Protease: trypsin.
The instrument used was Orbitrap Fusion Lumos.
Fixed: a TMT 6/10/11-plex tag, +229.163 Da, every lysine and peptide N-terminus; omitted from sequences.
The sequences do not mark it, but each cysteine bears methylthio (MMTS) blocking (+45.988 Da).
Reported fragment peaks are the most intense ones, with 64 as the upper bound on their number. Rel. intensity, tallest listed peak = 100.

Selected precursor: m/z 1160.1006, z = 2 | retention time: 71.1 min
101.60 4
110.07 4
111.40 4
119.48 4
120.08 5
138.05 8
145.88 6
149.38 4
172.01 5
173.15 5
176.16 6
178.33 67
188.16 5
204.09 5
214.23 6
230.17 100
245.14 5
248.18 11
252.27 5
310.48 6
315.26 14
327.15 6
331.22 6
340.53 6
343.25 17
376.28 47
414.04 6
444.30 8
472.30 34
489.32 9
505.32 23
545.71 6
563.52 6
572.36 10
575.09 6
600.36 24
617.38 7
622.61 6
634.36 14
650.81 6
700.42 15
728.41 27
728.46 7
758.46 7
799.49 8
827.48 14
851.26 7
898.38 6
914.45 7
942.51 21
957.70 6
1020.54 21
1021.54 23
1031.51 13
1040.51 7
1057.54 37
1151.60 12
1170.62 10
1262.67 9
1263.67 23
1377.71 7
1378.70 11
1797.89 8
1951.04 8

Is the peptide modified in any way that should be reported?
Yes, this peptide has deamidation on Q14.

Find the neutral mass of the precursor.
With 1.00728 as the proton mass, (m/z − 1.00728) × 2 = 2318.187 Da.

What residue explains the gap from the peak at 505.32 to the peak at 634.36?
The gap equals 129.04 and corresponds to glutamine (Q) with deamidation, which has a residue mass of 129.04.

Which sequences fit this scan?
LEQQVDDLEGSLEQ(+0.98)EK
Reliability: firm

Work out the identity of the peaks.
whole tag at 230.17, a(1) at 315.26, b(1) at 343.25, y(1) at 376.28, a(2) at 444.30, b(2) at 472.30, y(2) at 505.32, a(3) at 572.36, b(3) at 600.36, y(3) at 634.36, a(4) at 700.42, b(4) at 728.41, a(5) at 799.49, b(5) at 827.48, b(6) at 942.51, y(7) at 1020.54, y(7) isotope at 1021.54, b(7)-NH3 at 1040.51, b(7) at 1057.54, parent-NH3++ at 1151.60, b(8) at 1170.62, y(9) at 1262.67, y(10) at 1377.71

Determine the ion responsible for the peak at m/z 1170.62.
m/z 1170.62 is identified as b(8), representing the first 8 residues (LEQQVDDL), charge 1+.

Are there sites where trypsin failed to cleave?
It has none.

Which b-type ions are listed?
b1, b2, b3, b4, b5, b6, b7 and b8.